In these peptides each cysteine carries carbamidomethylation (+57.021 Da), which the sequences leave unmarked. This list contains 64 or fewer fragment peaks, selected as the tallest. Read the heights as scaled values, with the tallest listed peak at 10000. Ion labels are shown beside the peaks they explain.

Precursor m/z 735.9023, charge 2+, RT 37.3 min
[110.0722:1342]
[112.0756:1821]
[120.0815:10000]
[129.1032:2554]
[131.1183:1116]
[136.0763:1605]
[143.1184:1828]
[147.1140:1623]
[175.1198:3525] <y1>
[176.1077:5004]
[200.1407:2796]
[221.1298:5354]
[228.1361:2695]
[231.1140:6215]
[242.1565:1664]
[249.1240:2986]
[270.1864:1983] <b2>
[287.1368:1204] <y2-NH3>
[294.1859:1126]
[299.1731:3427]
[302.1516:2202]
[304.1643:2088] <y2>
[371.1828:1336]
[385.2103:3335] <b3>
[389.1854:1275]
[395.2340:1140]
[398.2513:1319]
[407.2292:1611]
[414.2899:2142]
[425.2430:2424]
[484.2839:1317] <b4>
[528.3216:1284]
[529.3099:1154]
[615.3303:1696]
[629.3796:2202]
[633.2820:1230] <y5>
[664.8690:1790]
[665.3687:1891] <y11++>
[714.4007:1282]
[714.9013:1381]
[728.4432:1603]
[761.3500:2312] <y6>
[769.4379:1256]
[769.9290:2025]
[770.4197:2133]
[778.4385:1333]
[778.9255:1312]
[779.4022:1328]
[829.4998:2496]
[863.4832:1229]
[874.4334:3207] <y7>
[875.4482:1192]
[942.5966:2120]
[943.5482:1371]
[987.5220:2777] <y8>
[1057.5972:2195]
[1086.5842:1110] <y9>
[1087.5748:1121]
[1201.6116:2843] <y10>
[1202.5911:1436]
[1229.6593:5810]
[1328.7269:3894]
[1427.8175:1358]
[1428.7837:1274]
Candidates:
1. [+27.9949]-LKDVLLQVDDER, probability 70%
2. LK[+27.9949]DVLLQVDDER, probability 15%
The peaks do not settle the modification site.
Species: Homo sapiens

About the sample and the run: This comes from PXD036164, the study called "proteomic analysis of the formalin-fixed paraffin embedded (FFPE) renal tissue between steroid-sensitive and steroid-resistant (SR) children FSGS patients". The sample under study is from Homo sapiens. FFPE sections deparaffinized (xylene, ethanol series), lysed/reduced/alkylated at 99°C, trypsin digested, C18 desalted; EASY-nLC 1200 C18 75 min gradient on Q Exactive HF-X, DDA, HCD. Sample details: material: kidney biopsy, formalin-fixed paraffin-embedded; clinical group: focal segmental glomerulosclerosis (children). enzyme=trypsin. The fragmentation method was HCD.